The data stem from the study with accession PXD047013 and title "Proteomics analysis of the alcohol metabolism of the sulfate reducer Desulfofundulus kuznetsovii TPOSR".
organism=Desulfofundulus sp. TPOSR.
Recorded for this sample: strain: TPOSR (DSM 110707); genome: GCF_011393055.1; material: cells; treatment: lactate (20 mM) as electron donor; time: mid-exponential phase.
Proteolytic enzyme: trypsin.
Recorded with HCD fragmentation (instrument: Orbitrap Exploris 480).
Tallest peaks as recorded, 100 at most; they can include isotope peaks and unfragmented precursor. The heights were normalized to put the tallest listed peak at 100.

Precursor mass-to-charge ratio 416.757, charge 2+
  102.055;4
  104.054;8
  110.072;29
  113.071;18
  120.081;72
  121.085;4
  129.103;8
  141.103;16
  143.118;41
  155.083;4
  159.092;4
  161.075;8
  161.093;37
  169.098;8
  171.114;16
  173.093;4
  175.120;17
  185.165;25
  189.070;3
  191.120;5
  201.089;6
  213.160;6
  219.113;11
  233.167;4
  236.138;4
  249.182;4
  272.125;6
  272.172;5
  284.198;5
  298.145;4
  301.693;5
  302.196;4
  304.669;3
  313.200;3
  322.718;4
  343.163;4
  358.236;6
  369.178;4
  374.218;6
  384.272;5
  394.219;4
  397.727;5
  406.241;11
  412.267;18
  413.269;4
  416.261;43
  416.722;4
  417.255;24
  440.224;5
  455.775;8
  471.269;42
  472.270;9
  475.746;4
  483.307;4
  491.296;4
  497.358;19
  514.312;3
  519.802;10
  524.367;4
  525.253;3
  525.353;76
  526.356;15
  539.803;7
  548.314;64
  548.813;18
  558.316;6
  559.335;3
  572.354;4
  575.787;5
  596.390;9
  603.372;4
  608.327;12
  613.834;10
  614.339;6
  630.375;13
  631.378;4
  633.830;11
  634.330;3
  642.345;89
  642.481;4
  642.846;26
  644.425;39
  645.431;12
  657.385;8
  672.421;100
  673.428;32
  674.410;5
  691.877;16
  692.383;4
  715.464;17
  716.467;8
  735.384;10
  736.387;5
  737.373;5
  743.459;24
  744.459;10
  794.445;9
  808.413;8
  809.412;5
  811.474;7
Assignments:
120.081 → imm. F
121.085 → imm. F M+1
161.093 → y_2
313.200 → b_3
384.272 → a_4
412.267 → b_4
413.269 → b_4 M+1
497.358 → a_5
525.353 → b_5
526.356 → b_5 M+1
644.425 → a_6
645.431 → a_6 M+1
672.421 → b_6
673.428 → b_6 M+1
715.464 → a_7
716.467 → a_7 M+1
743.459 → b_7
744.459 → b_7 M+1
Call: GRVVIFAA
ID confidence: 95%
Modified residues: none
Share of listed intensity explained: 36%
Observed mass: 831.499 Da
Termini: one end was not made by the enzyme
Residues whose order the peaks leave open: G1-V3